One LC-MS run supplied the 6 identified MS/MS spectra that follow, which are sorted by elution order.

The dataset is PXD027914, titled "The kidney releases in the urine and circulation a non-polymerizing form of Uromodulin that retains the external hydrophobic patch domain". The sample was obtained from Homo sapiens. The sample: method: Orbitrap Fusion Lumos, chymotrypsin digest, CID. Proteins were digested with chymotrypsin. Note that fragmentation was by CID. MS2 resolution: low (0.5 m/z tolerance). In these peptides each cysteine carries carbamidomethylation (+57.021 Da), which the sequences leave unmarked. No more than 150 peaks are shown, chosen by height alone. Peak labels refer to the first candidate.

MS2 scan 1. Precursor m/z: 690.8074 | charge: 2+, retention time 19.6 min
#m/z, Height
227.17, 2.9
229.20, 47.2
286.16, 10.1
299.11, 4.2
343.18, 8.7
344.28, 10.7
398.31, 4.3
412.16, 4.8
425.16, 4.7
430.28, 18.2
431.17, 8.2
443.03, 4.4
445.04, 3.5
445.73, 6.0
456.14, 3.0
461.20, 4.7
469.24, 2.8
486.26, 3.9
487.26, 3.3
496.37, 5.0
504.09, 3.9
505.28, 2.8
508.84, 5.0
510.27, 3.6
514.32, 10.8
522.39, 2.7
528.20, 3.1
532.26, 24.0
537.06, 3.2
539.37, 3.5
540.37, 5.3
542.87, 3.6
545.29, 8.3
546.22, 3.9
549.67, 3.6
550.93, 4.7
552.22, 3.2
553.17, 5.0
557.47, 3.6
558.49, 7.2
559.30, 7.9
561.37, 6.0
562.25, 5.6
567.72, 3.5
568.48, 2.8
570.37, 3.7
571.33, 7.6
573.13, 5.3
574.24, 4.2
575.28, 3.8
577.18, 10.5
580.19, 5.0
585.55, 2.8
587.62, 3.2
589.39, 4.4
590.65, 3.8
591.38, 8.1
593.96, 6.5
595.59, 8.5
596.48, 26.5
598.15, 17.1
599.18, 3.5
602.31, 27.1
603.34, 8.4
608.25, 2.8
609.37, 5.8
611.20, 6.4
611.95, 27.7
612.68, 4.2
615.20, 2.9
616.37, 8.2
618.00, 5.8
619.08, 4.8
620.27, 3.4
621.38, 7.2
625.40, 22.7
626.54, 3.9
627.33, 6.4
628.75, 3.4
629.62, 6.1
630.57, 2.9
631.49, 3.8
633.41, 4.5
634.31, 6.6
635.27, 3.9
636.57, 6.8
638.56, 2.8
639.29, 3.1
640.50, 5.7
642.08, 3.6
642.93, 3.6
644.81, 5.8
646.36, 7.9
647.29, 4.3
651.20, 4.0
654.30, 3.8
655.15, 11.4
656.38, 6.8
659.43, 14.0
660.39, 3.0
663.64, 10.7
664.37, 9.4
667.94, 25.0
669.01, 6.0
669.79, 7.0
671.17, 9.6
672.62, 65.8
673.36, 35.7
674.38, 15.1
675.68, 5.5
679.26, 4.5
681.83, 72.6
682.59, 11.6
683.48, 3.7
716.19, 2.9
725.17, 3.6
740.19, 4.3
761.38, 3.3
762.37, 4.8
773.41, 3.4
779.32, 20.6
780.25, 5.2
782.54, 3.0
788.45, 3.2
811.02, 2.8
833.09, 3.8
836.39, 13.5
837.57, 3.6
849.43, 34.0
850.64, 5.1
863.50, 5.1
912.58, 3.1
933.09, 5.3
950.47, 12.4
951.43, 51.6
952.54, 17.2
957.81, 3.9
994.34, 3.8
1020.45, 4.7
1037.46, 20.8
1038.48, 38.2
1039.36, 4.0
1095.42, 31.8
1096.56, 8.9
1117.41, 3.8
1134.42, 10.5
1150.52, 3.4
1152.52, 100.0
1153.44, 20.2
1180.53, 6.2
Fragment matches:
y2 +PL 229.20
y3 +G 286.16
y4 +G 343.18
y5 +S 430.28
y6 +D 545.29
y7 +G 602.31
y9 +CS 849.43
y10 +T 950.47
y11 +S 1037.46
y13 2+ +GK 611.95
b4 344.28
b6 +ST 532.26
b8 +CS 779.32
b9 +G 836.39
b10 +D 951.43
b11 +S 1038.48
b12 +G 1095.42
b13 +G 1152.52
b14 2+ +P 625.40
b6-H2O 514.32
b8-H2O 761.38
b8-NH3 762.37
b11-H2O 1020.45
b13-H2O 1134.42
a7 664.37
precursor-H2O 2+ 681.83
y6 M+1 546.22
y7 M+1 603.34
b8 M+1 780.25
b9 M+1 837.57
b10 M+1 952.54
b11 M+1 1039.36
b12 M+1 1096.56
b13 M+1 1153.44
Best candidate: TGGKSTCSGDSGGPL, 0.99
PTMs: only the fixed ones
Explained intensity: 50%
Species: Homo sapiens

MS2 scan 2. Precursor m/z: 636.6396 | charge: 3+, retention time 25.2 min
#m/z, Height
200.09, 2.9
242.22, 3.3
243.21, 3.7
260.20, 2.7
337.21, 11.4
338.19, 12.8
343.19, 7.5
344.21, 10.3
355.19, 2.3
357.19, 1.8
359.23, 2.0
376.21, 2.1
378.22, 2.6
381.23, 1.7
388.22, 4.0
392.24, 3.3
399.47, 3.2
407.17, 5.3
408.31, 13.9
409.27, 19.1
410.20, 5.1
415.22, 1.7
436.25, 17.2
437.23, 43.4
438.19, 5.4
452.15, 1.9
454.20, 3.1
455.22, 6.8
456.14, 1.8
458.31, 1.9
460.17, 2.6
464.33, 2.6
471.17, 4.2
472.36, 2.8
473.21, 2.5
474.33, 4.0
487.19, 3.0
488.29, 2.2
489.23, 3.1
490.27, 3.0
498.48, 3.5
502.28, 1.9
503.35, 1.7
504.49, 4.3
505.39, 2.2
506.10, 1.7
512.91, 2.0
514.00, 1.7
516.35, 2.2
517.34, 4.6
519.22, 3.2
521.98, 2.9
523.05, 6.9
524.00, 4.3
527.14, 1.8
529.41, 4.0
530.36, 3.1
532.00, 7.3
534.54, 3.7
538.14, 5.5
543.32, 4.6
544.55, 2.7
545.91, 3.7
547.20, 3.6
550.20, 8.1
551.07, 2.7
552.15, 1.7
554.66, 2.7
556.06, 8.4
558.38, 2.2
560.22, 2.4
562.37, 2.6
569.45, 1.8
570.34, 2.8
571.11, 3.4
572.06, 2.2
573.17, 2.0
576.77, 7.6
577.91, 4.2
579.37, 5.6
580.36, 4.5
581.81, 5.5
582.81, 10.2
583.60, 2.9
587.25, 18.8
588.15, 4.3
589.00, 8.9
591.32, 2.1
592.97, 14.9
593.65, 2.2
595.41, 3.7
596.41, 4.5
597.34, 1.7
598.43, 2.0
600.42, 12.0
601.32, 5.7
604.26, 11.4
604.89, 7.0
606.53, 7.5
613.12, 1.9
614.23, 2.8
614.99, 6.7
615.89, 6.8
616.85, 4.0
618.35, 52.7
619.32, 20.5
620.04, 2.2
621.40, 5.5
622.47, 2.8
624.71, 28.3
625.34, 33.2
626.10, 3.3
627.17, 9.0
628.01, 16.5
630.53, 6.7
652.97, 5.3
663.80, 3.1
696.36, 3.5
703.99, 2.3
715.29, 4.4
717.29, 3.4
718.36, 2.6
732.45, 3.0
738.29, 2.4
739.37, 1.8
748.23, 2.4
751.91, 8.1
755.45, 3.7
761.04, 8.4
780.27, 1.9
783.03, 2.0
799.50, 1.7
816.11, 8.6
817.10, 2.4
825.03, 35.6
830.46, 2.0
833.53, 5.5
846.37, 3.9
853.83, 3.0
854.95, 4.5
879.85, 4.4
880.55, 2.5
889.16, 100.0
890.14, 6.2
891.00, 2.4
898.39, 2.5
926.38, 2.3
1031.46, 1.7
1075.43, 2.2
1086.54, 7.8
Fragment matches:
y2 +QL 260.20
y3 +K 388.22
y4 +E 517.34
y6 +QS 732.45
y7 +T 833.53
b2 +AK 200.09
b4 +CE 489.23
b6 +DL 717.29
b7 +E 846.37
b9 +TQ 1075.43
b10 2+ +T 589.00
b13 2+ +QSE 761.04
b14 2+ +K 825.03
b15 2+ +Q 889.16
b15 3+ 592.97
b13-H2O 2+ 751.91
b14-H2O 2+ 816.11
y5 or b5 604.26
Best candidate: AKCEDLETQTQSEKQL, 0.99
PTMs: only the fixed ones
Explained intensity: 24%
Species: Homo sapiens

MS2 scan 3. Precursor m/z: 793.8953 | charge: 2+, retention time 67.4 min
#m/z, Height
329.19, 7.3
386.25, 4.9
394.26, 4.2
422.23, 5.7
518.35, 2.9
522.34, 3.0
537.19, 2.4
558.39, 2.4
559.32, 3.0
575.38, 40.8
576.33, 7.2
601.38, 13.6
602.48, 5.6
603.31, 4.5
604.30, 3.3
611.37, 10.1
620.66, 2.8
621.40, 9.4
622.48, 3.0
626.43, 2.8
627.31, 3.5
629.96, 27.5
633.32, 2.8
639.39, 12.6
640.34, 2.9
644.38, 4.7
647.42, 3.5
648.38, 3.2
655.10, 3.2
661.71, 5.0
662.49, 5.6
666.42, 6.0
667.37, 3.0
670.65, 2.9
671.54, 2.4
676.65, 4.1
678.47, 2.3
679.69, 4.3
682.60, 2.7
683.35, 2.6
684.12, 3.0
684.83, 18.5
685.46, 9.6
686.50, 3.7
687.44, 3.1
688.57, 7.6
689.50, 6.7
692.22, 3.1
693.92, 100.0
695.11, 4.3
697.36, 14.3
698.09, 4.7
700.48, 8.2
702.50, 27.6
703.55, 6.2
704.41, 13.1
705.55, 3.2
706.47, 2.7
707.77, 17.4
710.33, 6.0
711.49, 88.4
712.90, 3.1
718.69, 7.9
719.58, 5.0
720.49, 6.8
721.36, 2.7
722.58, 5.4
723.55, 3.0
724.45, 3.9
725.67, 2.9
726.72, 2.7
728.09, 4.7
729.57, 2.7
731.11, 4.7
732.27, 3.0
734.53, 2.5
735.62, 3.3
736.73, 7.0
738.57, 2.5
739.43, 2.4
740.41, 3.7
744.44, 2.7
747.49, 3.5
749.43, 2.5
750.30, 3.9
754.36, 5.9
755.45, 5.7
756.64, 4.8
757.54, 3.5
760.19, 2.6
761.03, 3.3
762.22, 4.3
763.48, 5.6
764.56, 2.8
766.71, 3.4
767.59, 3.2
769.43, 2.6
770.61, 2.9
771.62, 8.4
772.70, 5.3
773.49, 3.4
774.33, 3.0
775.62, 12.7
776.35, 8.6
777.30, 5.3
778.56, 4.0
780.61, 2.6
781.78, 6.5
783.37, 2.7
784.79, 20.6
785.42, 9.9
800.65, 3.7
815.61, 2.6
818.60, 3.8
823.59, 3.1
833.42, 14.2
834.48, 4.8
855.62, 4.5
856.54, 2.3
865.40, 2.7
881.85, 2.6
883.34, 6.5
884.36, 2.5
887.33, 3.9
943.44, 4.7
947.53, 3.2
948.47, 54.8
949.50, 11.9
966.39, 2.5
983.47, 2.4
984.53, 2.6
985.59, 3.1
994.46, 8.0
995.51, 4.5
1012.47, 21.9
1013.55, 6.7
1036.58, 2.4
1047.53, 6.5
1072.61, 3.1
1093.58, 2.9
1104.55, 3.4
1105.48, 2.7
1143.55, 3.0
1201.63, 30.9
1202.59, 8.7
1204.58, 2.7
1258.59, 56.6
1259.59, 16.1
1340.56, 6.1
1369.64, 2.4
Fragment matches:
y5 575.38
y6 +E 704.41
y7 +E 833.42
y8 +D 948.47
y9 +V 1047.53
y10 +G 1104.55
y11 +P 1201.63
y11 2+ 601.38
y12 +G 1258.59
y12 2+ 629.96
y13 2+ +Q 693.92
b3 +SIQ 329.19
b4 +G 386.25
b7 +PGV 639.39
b8 +D 754.36
b10 +EE 1012.47
b14 2+ 711.49
y13-NH3 1369.64
y13-H2O 2+ 684.83
b6-H2O 522.34
b7-H2O 621.40
b9-H2O 865.40
b10-H2O 994.46
a7 611.37
precursor-H2O 2+ 784.79
y5 M+1 576.33
b7-H2O M+1 622.48
b7 M+1 640.34
y6 M+1 705.55
y7 M+1 834.48
y8 M+1 949.50
b10 M+1 1013.55
y10 M+1 1105.48
y11 M+1 1202.59
y12 M+1 1259.59
Best candidate: SIQGPGVDEEPRGVF, 0.99
PTMs: none
Explained intensity: 55%
Species: Homo sapiens

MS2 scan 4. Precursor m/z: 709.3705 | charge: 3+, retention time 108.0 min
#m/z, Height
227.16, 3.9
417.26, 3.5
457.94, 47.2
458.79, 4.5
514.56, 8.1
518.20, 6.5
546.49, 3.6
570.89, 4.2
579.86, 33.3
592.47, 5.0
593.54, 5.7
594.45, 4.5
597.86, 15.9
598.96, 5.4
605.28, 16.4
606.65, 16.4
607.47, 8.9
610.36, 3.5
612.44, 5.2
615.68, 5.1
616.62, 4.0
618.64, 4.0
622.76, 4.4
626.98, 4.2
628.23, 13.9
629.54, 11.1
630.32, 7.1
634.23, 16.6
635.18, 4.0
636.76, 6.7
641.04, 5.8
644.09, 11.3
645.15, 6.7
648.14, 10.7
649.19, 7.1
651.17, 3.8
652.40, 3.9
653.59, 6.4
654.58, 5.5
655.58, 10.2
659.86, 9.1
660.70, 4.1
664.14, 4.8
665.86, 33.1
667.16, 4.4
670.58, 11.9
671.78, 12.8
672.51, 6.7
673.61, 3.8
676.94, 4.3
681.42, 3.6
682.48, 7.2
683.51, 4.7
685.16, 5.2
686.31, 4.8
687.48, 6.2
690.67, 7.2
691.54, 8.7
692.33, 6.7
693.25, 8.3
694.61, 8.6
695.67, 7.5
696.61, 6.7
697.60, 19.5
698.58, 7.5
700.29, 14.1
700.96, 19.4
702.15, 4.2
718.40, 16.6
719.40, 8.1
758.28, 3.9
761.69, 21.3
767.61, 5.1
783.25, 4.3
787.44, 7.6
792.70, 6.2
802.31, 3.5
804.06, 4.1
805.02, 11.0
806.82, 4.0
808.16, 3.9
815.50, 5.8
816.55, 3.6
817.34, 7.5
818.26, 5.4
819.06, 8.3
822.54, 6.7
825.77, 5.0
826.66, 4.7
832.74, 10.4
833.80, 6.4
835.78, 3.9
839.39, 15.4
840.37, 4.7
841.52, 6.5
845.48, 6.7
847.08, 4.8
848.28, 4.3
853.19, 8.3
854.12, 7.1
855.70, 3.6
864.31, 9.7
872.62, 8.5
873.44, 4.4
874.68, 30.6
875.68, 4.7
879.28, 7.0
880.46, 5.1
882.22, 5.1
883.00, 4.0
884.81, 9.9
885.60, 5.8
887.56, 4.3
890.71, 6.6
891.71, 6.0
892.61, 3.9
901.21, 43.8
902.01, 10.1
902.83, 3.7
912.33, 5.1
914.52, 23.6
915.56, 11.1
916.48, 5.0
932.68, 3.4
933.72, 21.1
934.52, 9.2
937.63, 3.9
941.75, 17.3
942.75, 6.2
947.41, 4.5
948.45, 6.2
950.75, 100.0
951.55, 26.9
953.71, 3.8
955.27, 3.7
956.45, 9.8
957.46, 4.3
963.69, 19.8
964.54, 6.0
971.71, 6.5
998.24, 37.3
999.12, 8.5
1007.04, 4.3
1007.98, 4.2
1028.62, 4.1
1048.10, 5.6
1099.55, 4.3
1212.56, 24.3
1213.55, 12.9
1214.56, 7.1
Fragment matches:
y3 +REL 417.26
y5 +ST 605.28
y6 +I 718.40
y8 +PV 914.52
y8 2+ 457.94
y9 2+ +L 514.56
y10 2+ +M 579.86
y15 2+ 839.39
y17 2+ +TM[+15.9949] 963.69
b10 1099.55
b11 +L 1212.56
b11 2+ 606.65
b12 2+ +P 655.58
b14 2+ +VI 761.69
b15 2+ +S 805.02
b17 2+ +TR 933.72
b18 2+ +E 998.24
y6-H2O 700.29
b11-H2O 2+ 597.86
y12 2+ or b18 3+ 665.86
y6 M+1 719.40
y8 M+1 915.56
b11 M+1 1213.55
Best candidate: TVTM[+15.9949]PHIDGMLPVISTREL, 0.95
PTMs: oxidation on M4
Explained intensity: 30%
Species: Homo sapiens

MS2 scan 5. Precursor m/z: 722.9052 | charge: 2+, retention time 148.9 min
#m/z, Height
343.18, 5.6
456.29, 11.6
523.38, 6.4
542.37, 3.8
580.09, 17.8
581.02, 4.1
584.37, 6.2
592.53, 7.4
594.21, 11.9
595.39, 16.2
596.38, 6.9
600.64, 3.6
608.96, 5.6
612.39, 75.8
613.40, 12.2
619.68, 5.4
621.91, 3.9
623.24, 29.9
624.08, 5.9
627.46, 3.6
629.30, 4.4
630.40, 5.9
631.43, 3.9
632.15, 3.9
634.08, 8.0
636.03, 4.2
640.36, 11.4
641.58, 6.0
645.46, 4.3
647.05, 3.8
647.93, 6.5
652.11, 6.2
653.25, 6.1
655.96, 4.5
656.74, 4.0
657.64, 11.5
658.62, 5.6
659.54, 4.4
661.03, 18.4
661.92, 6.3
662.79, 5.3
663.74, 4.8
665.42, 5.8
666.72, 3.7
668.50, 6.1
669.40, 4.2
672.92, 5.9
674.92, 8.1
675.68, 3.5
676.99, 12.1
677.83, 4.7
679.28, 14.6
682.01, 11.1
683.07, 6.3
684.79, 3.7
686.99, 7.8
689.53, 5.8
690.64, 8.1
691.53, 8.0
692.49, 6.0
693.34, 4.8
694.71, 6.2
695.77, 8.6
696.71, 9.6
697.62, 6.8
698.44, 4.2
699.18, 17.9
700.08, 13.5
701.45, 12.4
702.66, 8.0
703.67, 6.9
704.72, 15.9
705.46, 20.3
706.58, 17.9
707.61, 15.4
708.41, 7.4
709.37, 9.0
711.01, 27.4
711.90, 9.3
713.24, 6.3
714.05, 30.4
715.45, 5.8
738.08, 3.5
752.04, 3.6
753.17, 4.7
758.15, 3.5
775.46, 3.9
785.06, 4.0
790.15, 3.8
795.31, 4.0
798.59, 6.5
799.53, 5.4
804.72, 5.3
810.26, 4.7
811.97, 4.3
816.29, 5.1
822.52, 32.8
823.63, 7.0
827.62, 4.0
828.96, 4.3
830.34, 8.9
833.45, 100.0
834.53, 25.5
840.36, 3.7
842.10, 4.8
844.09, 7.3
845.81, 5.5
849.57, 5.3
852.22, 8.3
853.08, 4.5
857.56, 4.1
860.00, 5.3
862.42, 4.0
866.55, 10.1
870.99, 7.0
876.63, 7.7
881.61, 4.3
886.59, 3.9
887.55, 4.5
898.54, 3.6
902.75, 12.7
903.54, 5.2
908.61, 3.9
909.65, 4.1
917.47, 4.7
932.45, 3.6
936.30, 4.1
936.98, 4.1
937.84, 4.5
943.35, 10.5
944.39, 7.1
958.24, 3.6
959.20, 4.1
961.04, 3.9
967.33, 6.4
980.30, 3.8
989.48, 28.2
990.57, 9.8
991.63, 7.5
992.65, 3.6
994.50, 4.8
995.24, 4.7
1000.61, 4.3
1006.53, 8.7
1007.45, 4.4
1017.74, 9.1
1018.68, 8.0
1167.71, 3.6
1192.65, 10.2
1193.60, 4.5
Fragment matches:
y6 623.24
y8 +PL 833.45
y10 +GV 989.48
b3 +TQL 343.18
b4 +I 456.29
b6 +GV 612.39
b7 +P 709.37
b8 +L 822.52
b10 +PS 1006.53
b12 +SV 1192.65
b6-NH3 595.39
a6 584.37
precursor-H2O 2+ 714.05
b6-NH3 M+1 596.38
b6 M+1 613.40
y6 M+1 624.08
b8 M+1 823.63
y8 M+1 834.53
y10 M+1 990.57
b10 M+1 1007.45
b12 M+1 1193.60
Best candidate: TQLIGVPLPSSVSF, 0.99
PTMs: none
Explained intensity: 34%
Species: Homo sapiens

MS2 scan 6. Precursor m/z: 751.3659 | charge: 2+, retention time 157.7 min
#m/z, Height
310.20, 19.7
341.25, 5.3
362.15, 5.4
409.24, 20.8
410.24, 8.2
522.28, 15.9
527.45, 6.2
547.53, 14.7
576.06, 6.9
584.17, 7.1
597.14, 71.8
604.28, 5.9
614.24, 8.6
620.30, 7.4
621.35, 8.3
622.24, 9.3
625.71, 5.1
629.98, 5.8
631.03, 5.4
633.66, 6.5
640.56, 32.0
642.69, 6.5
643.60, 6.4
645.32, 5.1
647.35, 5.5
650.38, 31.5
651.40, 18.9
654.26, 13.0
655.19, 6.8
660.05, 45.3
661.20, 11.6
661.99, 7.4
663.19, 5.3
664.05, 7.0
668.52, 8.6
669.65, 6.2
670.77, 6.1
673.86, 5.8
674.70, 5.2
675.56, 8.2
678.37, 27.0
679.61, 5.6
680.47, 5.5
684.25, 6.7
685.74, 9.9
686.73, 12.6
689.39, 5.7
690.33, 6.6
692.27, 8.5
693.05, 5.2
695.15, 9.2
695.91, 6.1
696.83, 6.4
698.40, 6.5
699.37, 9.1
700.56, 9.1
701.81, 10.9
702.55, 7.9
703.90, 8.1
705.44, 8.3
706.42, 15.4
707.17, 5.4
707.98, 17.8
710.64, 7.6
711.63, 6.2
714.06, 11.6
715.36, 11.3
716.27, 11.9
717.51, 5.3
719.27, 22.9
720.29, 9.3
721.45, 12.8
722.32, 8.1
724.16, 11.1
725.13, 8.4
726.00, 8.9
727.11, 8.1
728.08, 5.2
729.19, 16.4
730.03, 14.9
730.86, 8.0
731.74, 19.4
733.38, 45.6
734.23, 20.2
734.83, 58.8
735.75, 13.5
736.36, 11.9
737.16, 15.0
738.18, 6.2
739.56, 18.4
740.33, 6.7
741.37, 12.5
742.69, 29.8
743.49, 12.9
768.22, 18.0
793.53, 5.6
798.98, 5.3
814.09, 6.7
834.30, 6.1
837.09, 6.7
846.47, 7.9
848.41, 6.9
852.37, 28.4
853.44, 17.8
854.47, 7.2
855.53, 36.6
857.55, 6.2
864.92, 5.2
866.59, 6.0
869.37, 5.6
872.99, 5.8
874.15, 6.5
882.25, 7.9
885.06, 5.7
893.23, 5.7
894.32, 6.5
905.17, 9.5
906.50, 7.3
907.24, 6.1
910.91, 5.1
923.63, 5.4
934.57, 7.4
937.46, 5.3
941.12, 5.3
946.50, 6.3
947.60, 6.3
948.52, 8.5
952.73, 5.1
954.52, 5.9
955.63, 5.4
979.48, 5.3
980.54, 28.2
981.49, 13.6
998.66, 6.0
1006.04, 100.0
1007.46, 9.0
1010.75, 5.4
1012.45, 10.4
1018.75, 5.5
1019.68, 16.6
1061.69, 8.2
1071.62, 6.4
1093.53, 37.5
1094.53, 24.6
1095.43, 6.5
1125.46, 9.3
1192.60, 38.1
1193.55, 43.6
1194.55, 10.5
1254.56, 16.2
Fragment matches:
y3 +SGF 310.20
y4 +V 409.24
y5 +I 522.28
y6 +Q 650.38
y8 +VV 848.41
b3 +M[+15.9949]VY 410.24
b5 +ED 654.26
b7 +VV 852.37
b8 +Q 980.54
b9 +I 1093.53
b10 +V 1192.60
y9-NH3 946.50
b7-H2O 834.30
b5 M+1 655.19
b7 M+1 853.44
b8 M+1 981.49
b9 M+1 1094.53
Best candidate: M[+15.9949]VYEDVVQIVSGF, 0.99
PTMs: oxidation on M1
Explained intensity: 17%
Species: Homo sapiens